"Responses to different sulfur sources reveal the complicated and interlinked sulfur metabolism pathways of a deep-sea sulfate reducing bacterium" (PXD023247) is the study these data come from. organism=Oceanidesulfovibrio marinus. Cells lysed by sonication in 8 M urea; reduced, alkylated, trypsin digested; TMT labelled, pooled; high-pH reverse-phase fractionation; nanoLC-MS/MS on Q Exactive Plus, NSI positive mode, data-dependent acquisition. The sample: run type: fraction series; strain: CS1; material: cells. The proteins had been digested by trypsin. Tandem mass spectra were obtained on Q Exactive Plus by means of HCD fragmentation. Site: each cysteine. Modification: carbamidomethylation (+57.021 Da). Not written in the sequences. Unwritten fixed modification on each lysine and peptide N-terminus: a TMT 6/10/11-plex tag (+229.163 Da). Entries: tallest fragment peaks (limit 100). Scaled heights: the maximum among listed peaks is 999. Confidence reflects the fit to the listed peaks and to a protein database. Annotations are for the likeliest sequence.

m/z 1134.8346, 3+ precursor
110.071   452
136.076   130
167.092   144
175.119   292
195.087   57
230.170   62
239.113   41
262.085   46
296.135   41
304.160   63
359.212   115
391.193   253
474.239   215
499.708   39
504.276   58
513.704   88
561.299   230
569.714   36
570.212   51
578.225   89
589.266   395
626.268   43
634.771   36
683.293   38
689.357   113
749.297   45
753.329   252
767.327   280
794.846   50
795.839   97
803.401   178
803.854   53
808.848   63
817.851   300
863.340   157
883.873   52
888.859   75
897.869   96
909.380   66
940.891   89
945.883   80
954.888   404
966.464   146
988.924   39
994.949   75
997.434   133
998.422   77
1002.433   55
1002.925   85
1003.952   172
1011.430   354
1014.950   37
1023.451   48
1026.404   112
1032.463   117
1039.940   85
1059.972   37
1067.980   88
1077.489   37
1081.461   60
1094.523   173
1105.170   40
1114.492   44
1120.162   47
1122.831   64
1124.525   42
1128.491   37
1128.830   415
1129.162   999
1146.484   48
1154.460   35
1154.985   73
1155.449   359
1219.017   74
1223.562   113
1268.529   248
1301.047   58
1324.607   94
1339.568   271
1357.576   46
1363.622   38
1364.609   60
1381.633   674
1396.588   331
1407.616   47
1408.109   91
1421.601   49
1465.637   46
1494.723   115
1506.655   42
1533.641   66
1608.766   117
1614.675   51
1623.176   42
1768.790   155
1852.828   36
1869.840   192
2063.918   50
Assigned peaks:
immonium H 110.07
immonium Y 136.08
int(GH-CO) 167.09
y1 175.12
int(GH) 195.09
whole tag 230.17
int(HT) 239.11
int(TC) 262.09
int(GHT) 296.14
y2 304.16
b1 359.21
y3 391.19
b2 474.24
y4 504.28
y5 561.30
b3 589.27
y6 689.36
b4 749.30
b11++ 767.33
y7 803.40
b12-H2O++ 808.85
b12++ 817.85
b5 863.34
b13-H2O++ 888.86
b13++ 897.87
b14-H2O++ 945.88
b14++ 954.89
y8 966.46
y17-H2O++ 994.95
b15-H2O++ 1002.43
b15-NH3++ 1002.93
y17++ 1003.95
b15++ 1011.43
y18-H2O++ 1023.45
b6 1026.40
y18++ 1032.46
b16++ 1039.94
y19++ 1067.98
y9-NH3 1077.49
b17-H2O++ 1081.46
y9 1094.52
y20++ 1124.53
precursor-H2O+++ 1128.83
precursor-NH3+++ 1129.16
b18++ 1154.99
b7 1155.45
b19++ 1219.02
y10 1223.56
b8 1268.53
y11 1324.61
b9 1339.57
b21++ 1357.58
y12-H2O 1363.62
y12-NH3 1364.61
y12 1381.63
b10 1396.59
y24++ 1407.62
y24++ 13C 1408.11
b22++ 1421.60
y13 1494.72
b24++ 1506.66
b11 1533.64
y14 1608.77
b26++ 1614.68
y15 1768.79
y16-NH3 1852.83
y16 1869.84
y18 2063.92
Proposed peptide: EN[Deamidated]DCNYELAGHTCNIGTEQYNQGLSER - 99%
Mods: deamidation on N2
Formula: C136[13C]4H213N40[15N]O54S2
Calculated monoisotopic mass: 3401.4728 Da
Mass error: +2.7 ppm
From protein: OmpA-like domain-containing protein (DQK91_12675, A0A6P1ZG84)
Position in protein: 263-289